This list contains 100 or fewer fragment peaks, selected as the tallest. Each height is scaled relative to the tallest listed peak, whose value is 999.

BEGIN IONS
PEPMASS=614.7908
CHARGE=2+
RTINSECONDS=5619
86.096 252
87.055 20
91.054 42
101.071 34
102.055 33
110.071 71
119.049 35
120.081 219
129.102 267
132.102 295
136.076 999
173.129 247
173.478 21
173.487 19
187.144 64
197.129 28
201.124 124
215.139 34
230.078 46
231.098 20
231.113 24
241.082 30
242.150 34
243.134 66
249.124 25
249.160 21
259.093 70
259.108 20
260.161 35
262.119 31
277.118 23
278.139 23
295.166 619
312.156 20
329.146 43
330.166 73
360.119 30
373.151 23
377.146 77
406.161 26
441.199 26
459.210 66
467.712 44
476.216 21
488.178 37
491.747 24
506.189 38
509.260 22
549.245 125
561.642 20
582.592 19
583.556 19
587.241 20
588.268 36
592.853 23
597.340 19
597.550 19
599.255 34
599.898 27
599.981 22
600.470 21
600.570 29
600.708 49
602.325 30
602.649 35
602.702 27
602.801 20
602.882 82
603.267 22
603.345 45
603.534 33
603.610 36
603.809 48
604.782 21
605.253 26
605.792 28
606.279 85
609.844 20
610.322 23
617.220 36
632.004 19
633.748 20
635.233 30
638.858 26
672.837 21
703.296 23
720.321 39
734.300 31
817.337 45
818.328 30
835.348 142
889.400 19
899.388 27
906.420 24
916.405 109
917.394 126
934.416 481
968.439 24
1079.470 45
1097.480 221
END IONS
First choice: SLEEFNDVYL (99%)
Modified residues: none | Monoisotopic mass: 1227.5659 Da | Precursor error: +0.9 ppm | Explained intensity: 71% | Cleavages seen: 8 of 9 | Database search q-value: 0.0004 | Source protein: Mitogen-activated protein kinase 14 (MAPK14, Q16539) | Residues: 95-104 | Taxon: Homo sapiens | Residues the ladder does not order: S1-L2
Assignments: 132.102 = y1, 295.166 = y2, 509.260 = y4, 201.124 = b2, 330.166 = b3, 459.210 = b4, 606.279 = b5, 720.321 = b6, 835.348 = b7, 934.416 = b8, 1097.480 = b9, 312.156 = b3-H2O, 441.199 = b4-H2O, 588.268 = b5-H2O, 703.296 = b6-NH3, 817.337 = b7-H2O, 818.328 = b7-NH3, 916.405 = b8-H2O, 917.394 = b8-NH3, 1079.470 = b9-H2O, 173.129 = a2, 906.420 = a8, 605.792 = precursor-H2O(2+), 215.139 = int(LE-CO), 230.078 = int(ND), 231.098 = int(EE-CO), 241.082 = int(EE-H2O), 243.134 = int(LE), 249.124 = int(EF-CO), 259.093 = int(EE), 259.108 = int(EF-H2O), 262.119 = int(FN), 277.118 = int(EF), 329.146 = int(NDV), 377.146 = int(FND), 406.161 = int(EEF), 476.216 = int(FNDV), 506.189 = int(EFND), 86.096 = imm L/I, 87.055 = imm N, 102.055 = imm E, 120.081 = imm F, 136.076 = imm Y

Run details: Taxonomy: Homo sapiens. Experimental condition: run type: fraction series; strain: SK-N-MC expressing HLA-A*02:01; material: cells; health: Ewing sarcoma; treatment: interferon gamma; dose: 100 IU/mL; time: 24 h; extract: HLA class I peptides (bb7.2 immunoprecipitation); fraction: 7. There was no protease digestion in this experiment. Fragmentation was carried out by HCD, with Orbitrap Fusion as the instrument.